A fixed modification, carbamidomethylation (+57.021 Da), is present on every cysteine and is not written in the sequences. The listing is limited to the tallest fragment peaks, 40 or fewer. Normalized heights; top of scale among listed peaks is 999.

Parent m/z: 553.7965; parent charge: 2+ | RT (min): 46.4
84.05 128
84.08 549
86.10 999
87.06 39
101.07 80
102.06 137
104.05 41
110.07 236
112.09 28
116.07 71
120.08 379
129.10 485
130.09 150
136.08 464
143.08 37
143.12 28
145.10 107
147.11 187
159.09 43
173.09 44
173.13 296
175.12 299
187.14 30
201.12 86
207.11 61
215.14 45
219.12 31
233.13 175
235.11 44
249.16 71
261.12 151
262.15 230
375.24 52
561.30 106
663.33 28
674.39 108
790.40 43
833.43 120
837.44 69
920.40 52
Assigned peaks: 175.12 = y1 +R, 262.15 = y2 +S, 561.30 = y5 +LAD, 674.39 = y6 +I, 837.44 = y7 +Y, 173.09 = b2 +TA, 145.10 = a2, 86.10 = imm(L/I), 112.09 = imm(R-NH3), 136.08 = imm(Y)
Peptide matches: {"TAPYILADSR": "high, 99%"}
PTMs: none | Elemental formula: C49H79N13O16 | Calculated monoisotopic mass: 1105.5768 Da | Error: +1.5 ppm | Explained intensity: 39% | Backbone bonds with an ion: 6 of 9

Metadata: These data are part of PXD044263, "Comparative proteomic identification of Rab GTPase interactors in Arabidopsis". Organism of origin: Arabidopsis thaliana. Conditions of this sample: strain: Col-0; material: roots; treatment: naphthyl acetic acid; dose: 5 µM; time: 3 days after treatment (17 days growth); medium: 0.3x Murashige and Skoog, 1% sucrose, liquid; extract: anti-GFP co-immunoprecipitation of crosslinked microsomes. Digestion of the proteins employed trypsin. Run on Q Exactive.